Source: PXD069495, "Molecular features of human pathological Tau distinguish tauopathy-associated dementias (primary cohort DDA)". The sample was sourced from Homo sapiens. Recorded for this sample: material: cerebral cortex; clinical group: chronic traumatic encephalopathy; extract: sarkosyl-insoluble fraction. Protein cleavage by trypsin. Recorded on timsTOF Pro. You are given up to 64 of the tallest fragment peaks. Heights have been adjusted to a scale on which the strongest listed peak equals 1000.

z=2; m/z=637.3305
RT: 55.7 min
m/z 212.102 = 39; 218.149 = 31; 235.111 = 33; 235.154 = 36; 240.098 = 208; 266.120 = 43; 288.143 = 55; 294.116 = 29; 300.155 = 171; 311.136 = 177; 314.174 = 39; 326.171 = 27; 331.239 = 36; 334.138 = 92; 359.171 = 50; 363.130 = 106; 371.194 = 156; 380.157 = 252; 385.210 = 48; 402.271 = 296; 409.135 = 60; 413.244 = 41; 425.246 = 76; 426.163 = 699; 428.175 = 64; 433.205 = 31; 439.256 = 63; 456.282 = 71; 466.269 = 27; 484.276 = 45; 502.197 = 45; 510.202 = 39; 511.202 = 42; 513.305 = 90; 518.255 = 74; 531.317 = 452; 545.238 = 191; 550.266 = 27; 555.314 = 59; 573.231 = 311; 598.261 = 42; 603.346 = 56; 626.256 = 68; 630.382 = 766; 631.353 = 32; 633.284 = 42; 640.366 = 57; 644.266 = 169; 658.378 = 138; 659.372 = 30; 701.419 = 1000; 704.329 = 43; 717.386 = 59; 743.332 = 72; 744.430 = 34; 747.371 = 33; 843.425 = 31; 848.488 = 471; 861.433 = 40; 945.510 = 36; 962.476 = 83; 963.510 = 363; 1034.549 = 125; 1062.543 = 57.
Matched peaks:
mz,ion
218.149,y2
331.239,y3
402.271,y4
531.317,y5
630.382,y6
701.419,y7
848.488,y8
963.510,y9
1034.549,y10
240.098,b2
311.136,b3
426.163,b4
573.231,b5
644.266,b6
743.332,b7
513.305,y5-H2O
945.510,y9-H2O
409.135,b4-NH3
626.256,b6-H2O
212.102,a2
545.238,a5
300.155,int(AVE)
334.138,int(ADF)
371.194,int(AVEA)
385.210,int(EALA)
433.205,int(DFAV)
Sequence: [Glu->pyro-Glu]-EQADFAVEALAK, 75%